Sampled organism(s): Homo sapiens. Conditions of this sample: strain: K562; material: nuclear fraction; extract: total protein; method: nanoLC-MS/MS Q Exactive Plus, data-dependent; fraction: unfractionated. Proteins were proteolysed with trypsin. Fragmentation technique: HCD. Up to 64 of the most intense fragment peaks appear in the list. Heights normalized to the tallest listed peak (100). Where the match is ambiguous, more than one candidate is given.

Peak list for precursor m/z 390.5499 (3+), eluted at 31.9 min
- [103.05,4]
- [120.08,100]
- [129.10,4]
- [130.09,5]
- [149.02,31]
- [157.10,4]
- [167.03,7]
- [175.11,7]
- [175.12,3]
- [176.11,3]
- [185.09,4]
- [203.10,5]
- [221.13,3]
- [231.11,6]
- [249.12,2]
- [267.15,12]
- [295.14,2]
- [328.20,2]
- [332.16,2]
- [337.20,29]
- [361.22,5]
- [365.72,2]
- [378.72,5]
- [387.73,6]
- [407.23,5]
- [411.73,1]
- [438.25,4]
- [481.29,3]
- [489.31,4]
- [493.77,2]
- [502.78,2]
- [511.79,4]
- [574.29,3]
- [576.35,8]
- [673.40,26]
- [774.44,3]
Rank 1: FFTTPSKSVR
How sure: 99%
Calculated monoisotopic mass: 1168.6241 Da
Precursor error: +3.3 ppm
Explained intensity: 77%
From protein: Ribosomal L1 domain-containing protein 1 (RSL1D1, O76021)
Order not shown by the fragments: S8-V9
Fragment matches: 175.12 (y1); 361.22 (y3); 489.31 (y4); 576.35 (y5); 673.40 (y6); 337.20 (y6^2); 774.44 (y7); 387.73 (y7^2); 438.25 (y8^2); 511.79 (y9^2); 295.14 (b2); 328.20 (y6-H2O^2); 378.72 (y7-H2O^2); 502.78 (y9-H2O^2); 267.15 (a2); 157.10 (int PS-CO); 175.11 (int TT-CO); 185.09 (int PS); 203.10 (int TT); 221.13 (int FT-CO); 231.11 (int FT-H2O); 249.12 (int FT); 120.08 (imm. F)